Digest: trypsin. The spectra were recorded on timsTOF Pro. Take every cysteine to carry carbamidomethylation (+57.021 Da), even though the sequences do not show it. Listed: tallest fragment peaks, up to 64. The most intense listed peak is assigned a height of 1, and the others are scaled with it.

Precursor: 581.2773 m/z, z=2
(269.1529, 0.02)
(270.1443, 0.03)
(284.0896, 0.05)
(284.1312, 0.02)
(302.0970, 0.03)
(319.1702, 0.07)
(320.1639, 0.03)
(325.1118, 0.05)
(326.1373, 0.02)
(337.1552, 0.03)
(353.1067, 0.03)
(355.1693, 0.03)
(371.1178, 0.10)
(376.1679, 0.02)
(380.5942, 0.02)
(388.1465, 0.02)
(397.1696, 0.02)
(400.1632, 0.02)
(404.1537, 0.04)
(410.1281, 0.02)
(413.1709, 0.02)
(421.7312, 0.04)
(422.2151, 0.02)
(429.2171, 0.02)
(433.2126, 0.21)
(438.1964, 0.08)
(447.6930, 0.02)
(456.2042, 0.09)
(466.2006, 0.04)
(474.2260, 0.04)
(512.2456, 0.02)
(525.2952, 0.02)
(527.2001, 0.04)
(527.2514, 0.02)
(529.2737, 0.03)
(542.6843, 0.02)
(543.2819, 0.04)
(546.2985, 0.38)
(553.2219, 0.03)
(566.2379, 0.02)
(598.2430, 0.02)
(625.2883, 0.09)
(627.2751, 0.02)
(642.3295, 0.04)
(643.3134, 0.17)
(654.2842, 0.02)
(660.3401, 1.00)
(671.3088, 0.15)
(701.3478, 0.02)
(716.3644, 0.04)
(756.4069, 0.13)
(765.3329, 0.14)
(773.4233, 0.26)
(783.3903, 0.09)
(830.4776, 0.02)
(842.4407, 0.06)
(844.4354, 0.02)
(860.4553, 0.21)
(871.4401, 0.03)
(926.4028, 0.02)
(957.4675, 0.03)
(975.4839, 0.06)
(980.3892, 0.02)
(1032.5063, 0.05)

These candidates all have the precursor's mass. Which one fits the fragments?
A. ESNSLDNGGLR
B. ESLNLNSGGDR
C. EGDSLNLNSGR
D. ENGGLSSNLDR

C, namely EGDSLNLNSGR.

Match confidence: secure, 99%
Ions assigned: 284.0896 = b3-H2O, 302.0970 = b3, 319.1702 = y3, 371.1178 = b4-H2O, 421.7312 = y8-H2O²⁺, 422.2151 = y8-NH3²⁺, 433.2126 = y4, 529.2737 = y5-NH3, 546.2985 = y5, 598.2430 = b6-H2O, 642.3295 = y6-H2O, 643.3134 = y6-NH3, 660.3401 = y6, 756.4069 = y7-NH3, 773.4233 = y7, 842.4407 = y8-H2O, 860.4553 = y8, 957.4675 = y9-H2O, 975.4839 = y9, 1032.5063 = y10